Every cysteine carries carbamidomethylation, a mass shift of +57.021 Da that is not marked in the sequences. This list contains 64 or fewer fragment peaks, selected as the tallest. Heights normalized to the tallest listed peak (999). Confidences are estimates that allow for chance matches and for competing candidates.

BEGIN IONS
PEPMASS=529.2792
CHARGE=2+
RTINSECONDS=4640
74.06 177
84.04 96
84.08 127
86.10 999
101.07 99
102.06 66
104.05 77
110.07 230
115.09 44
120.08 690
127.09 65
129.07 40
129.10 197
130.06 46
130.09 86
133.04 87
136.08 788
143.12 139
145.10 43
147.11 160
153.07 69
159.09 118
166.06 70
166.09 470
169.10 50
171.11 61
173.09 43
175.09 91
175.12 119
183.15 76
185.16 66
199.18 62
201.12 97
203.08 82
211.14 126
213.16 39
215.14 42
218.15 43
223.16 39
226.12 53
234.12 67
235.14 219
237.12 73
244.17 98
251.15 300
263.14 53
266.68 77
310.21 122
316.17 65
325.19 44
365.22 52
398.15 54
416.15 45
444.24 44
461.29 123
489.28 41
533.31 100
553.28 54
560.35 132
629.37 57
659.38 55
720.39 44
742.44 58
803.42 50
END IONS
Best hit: LHPLVCTAF
Assignment confidence: 0.99
Elemental formula: C49H76N12O12S | Calculated mass: 1056.5426 Da | Intensity explained: 44% | Observed mass: 1056.544 Da | Residues the ladder does not order: L1-H2, P3-L4
Fragment ions:
  86.10 imm(L/I)
  120.08 imm(F)
  166.09 y1
  251.15 b2
  110.07 imm(H)
  74.06 imm(T)
  560.35 b5
  461.29 b4
  310.21 int(PLV)
  133.04 imm(C(cam))
  237.12 y2
  803.42 b7-18
  720.39 b6
  223.16 a2

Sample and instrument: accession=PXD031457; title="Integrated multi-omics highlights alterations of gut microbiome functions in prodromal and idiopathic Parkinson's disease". The digest was prepared with trypsin. Analysis was carried out on Q Exactive HF.